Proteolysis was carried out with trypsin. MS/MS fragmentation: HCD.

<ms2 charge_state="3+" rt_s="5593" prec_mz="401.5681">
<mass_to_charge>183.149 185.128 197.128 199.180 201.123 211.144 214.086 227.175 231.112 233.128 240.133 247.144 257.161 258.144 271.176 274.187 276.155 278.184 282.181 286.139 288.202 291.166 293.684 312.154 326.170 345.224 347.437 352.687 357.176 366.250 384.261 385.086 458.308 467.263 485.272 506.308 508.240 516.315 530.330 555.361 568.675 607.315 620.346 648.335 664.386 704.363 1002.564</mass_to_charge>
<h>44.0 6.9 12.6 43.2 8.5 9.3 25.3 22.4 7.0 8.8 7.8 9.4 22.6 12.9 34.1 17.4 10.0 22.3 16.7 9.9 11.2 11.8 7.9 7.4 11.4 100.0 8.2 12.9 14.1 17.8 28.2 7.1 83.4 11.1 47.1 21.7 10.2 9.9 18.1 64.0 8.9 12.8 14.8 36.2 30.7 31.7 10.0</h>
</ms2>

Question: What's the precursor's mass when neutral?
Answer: 1201.682 Da; that is (m/z − 1.00728) times 3.

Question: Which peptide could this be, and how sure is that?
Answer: KAGLDYPIAVR
Confidence: near certain

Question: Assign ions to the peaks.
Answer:
* 345.22 = y3
* 458.31 = y4
* 555.36 = y5
* 485.27 = b5
* 183.15 = internal PI-CO
* 648.34 = b6
* 257.16 = b3
* 278.18 = y5^2
* 274.19 = y2
* 282.18 = internal PIA
* 357.18 = internal AGLD
* 467.26 = b5-H2O
* 286.14 = internal GLD
* 211.14 = internal PI
* 240.13 = b3-NH3
* 185.13 = internal IA

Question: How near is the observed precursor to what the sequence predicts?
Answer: With a calculated m/z of 401.5679, the error comes to +0.5 ppm.

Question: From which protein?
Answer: 4-hydroxy-3-methylbut-2-en-1-yl diphosphate synthase (flavodoxin) (ispG, Q8KG23), residues 578 to 588.

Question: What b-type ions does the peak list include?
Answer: b3, b5 and b6.

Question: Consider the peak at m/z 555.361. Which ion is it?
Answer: Peak m/z 555.361 -> y5: the last 5 residues (PIAVR), charge 1+.